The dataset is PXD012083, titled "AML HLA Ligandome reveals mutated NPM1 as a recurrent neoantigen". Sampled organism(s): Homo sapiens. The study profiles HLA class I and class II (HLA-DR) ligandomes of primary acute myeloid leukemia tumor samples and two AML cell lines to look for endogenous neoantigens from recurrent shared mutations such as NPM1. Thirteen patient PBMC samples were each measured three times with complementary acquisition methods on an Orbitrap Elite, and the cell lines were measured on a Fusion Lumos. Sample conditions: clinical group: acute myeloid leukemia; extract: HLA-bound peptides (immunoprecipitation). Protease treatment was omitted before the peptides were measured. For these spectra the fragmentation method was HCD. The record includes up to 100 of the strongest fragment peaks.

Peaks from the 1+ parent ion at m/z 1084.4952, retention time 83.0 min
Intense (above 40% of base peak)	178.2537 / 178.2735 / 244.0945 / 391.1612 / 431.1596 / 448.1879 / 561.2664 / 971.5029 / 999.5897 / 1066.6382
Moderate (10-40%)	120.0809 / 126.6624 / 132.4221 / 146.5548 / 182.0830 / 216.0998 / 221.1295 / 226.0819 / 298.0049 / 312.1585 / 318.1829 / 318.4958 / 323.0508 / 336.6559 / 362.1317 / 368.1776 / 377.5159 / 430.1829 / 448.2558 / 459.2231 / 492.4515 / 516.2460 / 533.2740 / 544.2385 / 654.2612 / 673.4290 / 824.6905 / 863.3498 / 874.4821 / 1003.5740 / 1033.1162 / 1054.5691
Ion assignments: 182.0830 -> y1, 244.0945 -> b2, 391.1612 -> b3, 448.1879 -> b4, 561.2664 -> b5, 430.1829 -> b4-H2O, 431.1596 -> b4-NH3, 544.2385 -> b5-NH3, 216.0998 -> a2, 533.2740 -> a5, 318.1829 -> FGL internal, 120.0809 -> F immonium
Putative IDs: {"NEFGLVENY": "very high, 99%"}
Mods: none
Formula: C49H69N11O17
Theoretical neutral mass: 1083.4873 Da
Explained intensity: 36%
Cleavages seen: 5 of 8
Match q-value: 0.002
Source protein: ADP-ribosylation factor-like protein 13B (ARL13B, Q3SXY8)
Position in protein: 312-320
Species: Homo sapiens